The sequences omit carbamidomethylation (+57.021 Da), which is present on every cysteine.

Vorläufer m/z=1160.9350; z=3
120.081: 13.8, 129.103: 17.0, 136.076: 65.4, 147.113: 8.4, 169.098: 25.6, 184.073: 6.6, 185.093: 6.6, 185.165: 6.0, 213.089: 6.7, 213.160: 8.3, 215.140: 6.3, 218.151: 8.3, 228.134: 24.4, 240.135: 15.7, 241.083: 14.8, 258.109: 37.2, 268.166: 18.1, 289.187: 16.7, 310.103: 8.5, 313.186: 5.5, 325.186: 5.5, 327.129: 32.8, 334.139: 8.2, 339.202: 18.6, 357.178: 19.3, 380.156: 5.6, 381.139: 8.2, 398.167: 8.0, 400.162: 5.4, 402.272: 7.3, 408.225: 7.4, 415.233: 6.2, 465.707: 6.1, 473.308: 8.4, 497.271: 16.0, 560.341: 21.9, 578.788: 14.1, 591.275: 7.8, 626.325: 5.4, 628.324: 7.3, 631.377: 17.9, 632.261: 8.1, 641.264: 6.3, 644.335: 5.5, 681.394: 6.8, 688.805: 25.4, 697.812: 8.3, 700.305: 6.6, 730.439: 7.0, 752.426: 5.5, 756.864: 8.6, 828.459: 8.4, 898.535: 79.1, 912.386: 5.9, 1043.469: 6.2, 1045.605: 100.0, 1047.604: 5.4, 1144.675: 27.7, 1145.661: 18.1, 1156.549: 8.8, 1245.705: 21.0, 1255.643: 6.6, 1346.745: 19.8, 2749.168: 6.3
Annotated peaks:
| m/z | ion |
|---|---|
| 147.11 | y1 +K |
| 218.15 | y2 +A |
| 289.19 | y3 +A |
| 402.27 | y4 +L |
| 473.31 | y5 +A |
| 560.34 | y6 +S |
| 631.38 | y7 +A |
| 730.44 | y8 +V |
| 898.54 | y10 +PA |
| 1045.61 | y11 +F |
| 1144.68 | y12 +V |
| 1245.71 | y13 +T |
| 591.28 | b6 |
| 129.10 | y1-H2O |
| 334.14 | b3-H2O |
| 169.10 | internal PA |
| 185.17 | internal LV-CO |
| 213.16 | internal LV |
| 215.14 | internal TL |
| 228.13 | internal VQ |
| 240.14 | internal PAA |
| 258.11 | internal QE |
| 268.17 | internal PAV |
| 339.20 | internal PAVA |
| 357.18 | internal VQE |
| 400.16 | internal PAAC |
| 415.23 | internal VFPA |
| 497.27 | internal PAVASA |
| 120.08 | Imm-F |
| 136.08 | Imm-Y |
Suggested sequence: TSYPAACNSVETLLVQESALTTVFPAVASALAAK (0.90)
PTMs: only the fixed ones
Theoretical neutral mass: 3479.7858 Da
Error: -0.8 ppm
Matched intensity: 67%
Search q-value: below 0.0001
Protein's organism: Neurospora crassa
Stretches of unproven order: T1-A6, C7-T21, P25-A26

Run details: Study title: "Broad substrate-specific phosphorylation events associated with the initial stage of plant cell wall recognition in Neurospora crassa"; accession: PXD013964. The sample was sourced from Neurospora crassa. Protease for the digest: trypsin. Instrument used: Q Exactive.